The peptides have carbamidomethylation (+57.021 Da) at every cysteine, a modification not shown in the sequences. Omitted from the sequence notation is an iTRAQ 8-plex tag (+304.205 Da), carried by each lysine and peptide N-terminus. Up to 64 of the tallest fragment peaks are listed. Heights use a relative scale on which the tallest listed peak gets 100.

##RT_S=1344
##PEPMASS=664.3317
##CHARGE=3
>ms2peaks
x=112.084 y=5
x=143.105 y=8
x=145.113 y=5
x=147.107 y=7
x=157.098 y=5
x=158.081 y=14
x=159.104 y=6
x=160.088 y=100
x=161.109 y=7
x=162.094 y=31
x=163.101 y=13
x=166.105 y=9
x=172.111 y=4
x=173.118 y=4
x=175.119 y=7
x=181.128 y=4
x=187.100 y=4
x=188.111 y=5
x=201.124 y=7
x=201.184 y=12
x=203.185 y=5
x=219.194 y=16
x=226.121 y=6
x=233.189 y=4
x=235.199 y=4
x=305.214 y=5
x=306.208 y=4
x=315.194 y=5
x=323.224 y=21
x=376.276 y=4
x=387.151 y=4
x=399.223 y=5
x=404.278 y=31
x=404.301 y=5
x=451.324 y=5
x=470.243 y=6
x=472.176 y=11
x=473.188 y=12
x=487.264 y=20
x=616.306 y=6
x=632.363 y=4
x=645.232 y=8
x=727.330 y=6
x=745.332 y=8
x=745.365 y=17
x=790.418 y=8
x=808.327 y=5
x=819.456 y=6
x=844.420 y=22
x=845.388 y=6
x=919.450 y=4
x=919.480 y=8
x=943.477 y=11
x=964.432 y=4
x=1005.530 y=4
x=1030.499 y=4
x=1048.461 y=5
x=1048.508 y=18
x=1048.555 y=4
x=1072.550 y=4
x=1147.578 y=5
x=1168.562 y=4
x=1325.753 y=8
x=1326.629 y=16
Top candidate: VPSSDEEVVEEPQSR
Est. probability: 0.99
PTMs: only the fixed ones; Chemical formula: C76[13C]7H135N22[15N]O33; Monoisotopic mass: 1989.9798 Da; Error: -3.3 ppm; Source protein: 182 kDa tankyrase-1-binding protein (Tnks1bp1, P58871); Protein positions: 1609-1623; Precursor neutral mass: 1989.973 Da; Residues whose order the peaks leave open: P2-D5, V9-E10, P12-S14
Identified fragments:
175.119 → y1
305.214 → intact tag
387.151 → internal-PSSD
404.278 → b1
470.243 → y4-NH3
473.188 → internal-DEEV
487.264 → y4
616.306 → y5
645.232 → internal-PSSDEE
727.330 → y6-H2O
790.418 → b5
844.420 → y7
919.480 → b6
943.477 → y8
1030.499 → b7-H2O
1048.508 → b7
1147.578 → b8

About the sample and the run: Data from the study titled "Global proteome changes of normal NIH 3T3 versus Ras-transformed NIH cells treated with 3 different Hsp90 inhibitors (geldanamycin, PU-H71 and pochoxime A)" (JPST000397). Biological source: Mus musculus. Sample conditions: material: cultured fibroblast cells; time: 24 h treatment; medium: DMEM with 10% fetal bovine serum; mixed in run: normal NIH-3T3 and Ras-transformed NIH-3T3 cells treated with vehicle (DMSO), geldanamycin, PU-H71 or pochoxime A. Proteolysis: trypsin. Instrument: TripleTOF 5600.